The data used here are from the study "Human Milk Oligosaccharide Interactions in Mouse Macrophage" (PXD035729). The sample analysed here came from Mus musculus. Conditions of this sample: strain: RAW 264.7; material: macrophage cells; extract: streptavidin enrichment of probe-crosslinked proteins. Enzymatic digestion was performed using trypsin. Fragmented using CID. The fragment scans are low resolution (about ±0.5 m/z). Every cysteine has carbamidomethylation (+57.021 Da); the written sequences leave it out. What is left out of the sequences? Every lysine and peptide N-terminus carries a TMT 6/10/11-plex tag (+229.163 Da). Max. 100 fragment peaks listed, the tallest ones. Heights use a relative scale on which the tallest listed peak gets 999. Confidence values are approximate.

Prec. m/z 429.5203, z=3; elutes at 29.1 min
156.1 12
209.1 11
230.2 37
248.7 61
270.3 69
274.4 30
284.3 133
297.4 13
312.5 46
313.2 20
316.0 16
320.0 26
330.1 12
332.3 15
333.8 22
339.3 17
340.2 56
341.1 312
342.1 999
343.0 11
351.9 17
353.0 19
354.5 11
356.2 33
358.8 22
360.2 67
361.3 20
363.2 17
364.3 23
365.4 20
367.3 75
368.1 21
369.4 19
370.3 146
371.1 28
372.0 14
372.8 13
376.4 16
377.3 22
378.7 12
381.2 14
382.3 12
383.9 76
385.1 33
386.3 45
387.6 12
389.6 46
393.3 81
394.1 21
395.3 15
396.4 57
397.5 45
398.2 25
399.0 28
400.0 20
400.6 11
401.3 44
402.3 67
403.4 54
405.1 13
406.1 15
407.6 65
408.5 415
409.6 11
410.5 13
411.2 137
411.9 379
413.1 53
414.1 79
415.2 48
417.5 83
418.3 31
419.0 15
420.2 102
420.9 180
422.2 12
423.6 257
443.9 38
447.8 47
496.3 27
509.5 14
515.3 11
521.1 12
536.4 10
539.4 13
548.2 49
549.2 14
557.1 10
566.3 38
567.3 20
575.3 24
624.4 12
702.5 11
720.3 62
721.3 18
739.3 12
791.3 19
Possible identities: {"HEAGDM(ox)MGGH": "about even, 55%", "HEAGDMM(ox)GGH": "about even, 45%"}
Positional isomers that this scan does not fully resolve.
Neutral mass: 1285.539 Da
Ion assignments (top candidate): y3 270.3 | y4 401.3 | y5 548.2 | y7 720.3 | y8++ 396.4 | b1 367.3 | b2 496.3 | b3++ 284.3 | b5++ 370.3 | p-H2O+++ 423.6 | b1 M+1 368.1 | y5 M+1 549.2 | y7 M+1 721.3